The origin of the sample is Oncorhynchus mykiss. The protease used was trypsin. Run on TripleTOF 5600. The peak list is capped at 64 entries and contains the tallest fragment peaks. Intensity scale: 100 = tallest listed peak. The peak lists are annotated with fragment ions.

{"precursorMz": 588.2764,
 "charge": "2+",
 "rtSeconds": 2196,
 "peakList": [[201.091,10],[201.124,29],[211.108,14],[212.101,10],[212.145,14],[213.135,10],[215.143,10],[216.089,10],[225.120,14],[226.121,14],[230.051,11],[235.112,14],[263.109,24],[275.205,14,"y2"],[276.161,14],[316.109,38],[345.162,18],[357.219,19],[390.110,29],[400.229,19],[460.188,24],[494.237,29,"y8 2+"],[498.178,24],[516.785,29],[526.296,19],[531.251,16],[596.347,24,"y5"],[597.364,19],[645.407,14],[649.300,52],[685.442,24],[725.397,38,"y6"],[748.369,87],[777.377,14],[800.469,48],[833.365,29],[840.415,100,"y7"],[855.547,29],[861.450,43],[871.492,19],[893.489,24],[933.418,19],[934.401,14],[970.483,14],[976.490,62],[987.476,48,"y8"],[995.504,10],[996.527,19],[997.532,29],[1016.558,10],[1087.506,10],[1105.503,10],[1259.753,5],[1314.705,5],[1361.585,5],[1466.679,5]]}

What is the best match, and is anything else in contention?
1) GMFDEYGTKK [0.98]